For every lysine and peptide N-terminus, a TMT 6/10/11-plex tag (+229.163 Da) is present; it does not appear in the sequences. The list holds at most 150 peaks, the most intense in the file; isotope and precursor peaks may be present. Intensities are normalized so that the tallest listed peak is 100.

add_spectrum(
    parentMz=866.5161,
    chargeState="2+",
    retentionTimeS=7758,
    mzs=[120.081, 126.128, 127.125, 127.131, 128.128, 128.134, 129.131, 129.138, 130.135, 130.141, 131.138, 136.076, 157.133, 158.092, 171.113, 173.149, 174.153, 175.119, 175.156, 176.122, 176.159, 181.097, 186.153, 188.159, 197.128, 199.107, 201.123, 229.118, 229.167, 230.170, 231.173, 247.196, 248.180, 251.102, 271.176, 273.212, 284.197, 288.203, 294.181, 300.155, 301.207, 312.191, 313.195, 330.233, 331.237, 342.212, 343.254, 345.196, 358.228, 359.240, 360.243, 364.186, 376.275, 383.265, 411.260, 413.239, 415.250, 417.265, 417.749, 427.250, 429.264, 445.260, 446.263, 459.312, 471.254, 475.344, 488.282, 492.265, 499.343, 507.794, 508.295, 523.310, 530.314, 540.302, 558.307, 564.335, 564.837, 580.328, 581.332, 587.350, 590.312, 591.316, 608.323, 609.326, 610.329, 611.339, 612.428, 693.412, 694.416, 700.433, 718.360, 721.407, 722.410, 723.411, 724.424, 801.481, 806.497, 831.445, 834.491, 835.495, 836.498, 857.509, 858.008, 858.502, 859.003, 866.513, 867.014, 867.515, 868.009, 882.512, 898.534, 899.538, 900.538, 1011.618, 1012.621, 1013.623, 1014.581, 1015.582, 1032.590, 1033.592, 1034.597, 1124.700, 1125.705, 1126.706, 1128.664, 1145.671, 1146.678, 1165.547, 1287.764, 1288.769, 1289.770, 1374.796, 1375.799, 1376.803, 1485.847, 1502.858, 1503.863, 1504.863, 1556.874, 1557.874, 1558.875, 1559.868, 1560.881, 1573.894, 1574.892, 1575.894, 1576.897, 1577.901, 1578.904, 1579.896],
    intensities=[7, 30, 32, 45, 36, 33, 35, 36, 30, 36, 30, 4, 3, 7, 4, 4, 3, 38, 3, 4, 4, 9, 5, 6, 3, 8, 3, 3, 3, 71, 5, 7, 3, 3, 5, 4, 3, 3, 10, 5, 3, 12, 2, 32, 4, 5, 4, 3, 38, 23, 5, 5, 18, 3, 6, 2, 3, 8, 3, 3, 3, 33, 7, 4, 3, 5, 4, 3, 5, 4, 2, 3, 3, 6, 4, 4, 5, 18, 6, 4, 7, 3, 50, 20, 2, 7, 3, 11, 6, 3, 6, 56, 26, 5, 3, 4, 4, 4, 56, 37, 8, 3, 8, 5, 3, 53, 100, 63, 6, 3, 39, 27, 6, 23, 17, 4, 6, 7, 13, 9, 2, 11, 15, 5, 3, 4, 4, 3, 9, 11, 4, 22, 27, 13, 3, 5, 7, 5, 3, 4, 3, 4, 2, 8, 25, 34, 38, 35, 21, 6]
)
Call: QSYILPTIVEALR (secure, 99%)
Calculated mass: 1731.0134 Da; Share of listed intensity explained: 80%; Backbone bonds with an ion: 12 of 12; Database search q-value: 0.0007; Precursor neutral mass: 1731.018 Da; Stretches of unproven order: none
Peak labels:
* 126.128 = reporter
* 127.125 = reporter
* 127.131 = reporter
* 128.128 = reporter
* 128.134 = reporter
* 129.131 = reporter
* 129.138 = reporter
* 130.135 = reporter
* 130.141 = reporter
* 131.138 = reporter
* 136.076 = immonium Y
* 158.092 = y1-NH3
* 171.113 = int. PT-CO
* 175.119 = y1
* 176.122 = y1+i
* 181.097 = int. PT-H2O
* 199.107 = int. PT
* 201.123 = int. VE-CO
* 229.118 = int. VE
* 230.170 = cleaved tag
* 231.173 = cleaved tag+i
* 251.102 = int. SY
* 271.176 = y2-NH3
* 288.203 = y2
* 294.181 = int. LPT-H2O
* 300.155 = int. VEA
* 312.191 = int. LPT
* 313.195 = int. LPT+i
* 330.233 = a1
* 331.237 = a1+i
* 342.212 = y3-NH3
* 358.228 = b1
* 359.240 = y3
* 360.243 = y3+i
* 364.186 = int. SYI
* 411.260 = int. PTIV
* 413.239 = int. IVEA
* 417.265 = a2
* 427.250 = b2-H2O
* 445.260 = b2
* 446.263 = b2+i
* 471.254 = y4-NH3
* 488.282 = y4
* 540.302 = int. PTIVE
* 580.328 = a3
* 581.332 = a3+i
* 587.350 = y5
* 590.312 = b3-H2O
* 591.316 = b3-H2O+i
* 608.323 = b3
* 609.326 = b3+i
* 610.329 = b3+2i
* 611.339 = int. PTIVEA
* 693.412 = a4
* 694.416 = a4+i
* 700.433 = y6
* 721.407 = b4
* 722.410 = b4+i
* 723.411 = b4+2i
* 801.481 = y7
* 806.497 = a5
* 834.491 = b5
* 835.495 = b5+i
* 836.498 = b5+2i
* 857.509 = precursor-H2O^2
* 866.513 = precursor^2
* 867.014 = precursor^2+i
* 867.515 = precursor^2+2i
* 898.534 = y8
* 899.538 = y8+i
* 900.538 = y8+2i
* 1011.618 = y9
* 1012.621 = y9+i
* 1013.623 = y9+2i
* 1014.581 = b7-H2O
* 1015.582 = b7-H2O+i
* 1032.590 = b7
* 1033.592 = b7+i
* 1034.597 = b7+2i
* 1124.700 = y10
* 1125.705 = y10+i
* 1126.706 = y10+2i
* 1145.671 = b8
* 1146.678 = b8+i
* 1287.764 = y11
* 1288.769 = y11+i
* 1289.770 = y11+2i
* 1374.796 = y12
* 1375.799 = y12+i
* 1376.803 = y12+2i

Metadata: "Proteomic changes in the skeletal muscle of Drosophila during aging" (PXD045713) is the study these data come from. This sample is of Drosophila melanogaster origin. Conditions of this sample: run type: fraction series; strain: w1118; material: thorax (skeletal muscle), male; mixed conditions: age 1 week and 8 weeks; fraction: 7. Digested with trypsin. The spectra come from Orbitrap Fusion, and fragmentation was by HCD.